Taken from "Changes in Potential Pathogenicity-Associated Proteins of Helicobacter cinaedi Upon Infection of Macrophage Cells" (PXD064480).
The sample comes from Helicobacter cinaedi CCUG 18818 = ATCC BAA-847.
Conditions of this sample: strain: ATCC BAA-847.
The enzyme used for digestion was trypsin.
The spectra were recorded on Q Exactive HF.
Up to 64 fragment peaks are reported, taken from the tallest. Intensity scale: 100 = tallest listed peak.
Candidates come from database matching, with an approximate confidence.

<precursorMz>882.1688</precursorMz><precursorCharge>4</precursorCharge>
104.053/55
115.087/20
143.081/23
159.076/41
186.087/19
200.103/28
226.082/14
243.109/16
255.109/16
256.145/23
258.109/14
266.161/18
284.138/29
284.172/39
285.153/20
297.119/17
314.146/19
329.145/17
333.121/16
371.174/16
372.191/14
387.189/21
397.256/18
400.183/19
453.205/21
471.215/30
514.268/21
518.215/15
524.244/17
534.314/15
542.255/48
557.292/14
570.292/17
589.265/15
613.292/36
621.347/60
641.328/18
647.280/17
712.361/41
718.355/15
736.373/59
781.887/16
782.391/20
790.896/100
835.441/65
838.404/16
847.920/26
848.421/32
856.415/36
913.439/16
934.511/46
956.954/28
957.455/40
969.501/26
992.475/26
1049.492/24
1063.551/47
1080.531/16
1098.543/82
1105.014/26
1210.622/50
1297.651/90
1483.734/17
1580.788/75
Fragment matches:
104.053  immonium M
115.087  a2
143.081  b2
159.076  AS internal
186.087  NA internal
200.103  AQ internal
243.109  QN internal
256.145  PW-CO internal
258.109  b3
266.161  y2-H2O
284.138  PW internal
284.172  y2
285.153  AGGV internal
314.146  AQN internal
329.145  b4
333.121  SMN internal
371.174  PWS internal
387.189  SGLE internal
397.256  y3
524.244  b7-H2O
534.314  y4
542.255  b7
613.292  b8
621.347  y5
647.280  PWSFE internal
712.361  b9
736.373  y6
781.887  y13-H2O²⁺
782.391  y13-H2O²⁺ 13C
790.896  y13²⁺
835.441  y7
838.404  b11-H2O
847.920  y14²⁺
848.421  y14²⁺ 13C
856.415  b11
913.439  y15²⁺
934.511  y8
956.954  y16²⁺
957.455  y16²⁺ 13C
969.501  b12
992.475  y17²⁺
1049.492  y18²⁺
1063.551  y9
1080.531  b13-H2O
1098.543  b13
1105.014  y19-NH3²⁺
1210.622  y10
1297.651  y11
1483.734  y12
1580.788  y13
Putative IDs: {"AAN(deam)AGGVAVSGLEMAQNASMNPWSFEVVDSHLHK": 0.98}
Modifications: deamidation on N3; Chemical formula: C152H233N43O50S2; Calculated mass: 3524.6453 Da; Error: +0.2 ppm; Matched intensity: 87%; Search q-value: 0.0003; Protein match: Glutamate dehydrogenase (gdhA, A0AAI8MPV1); Residues: 373-406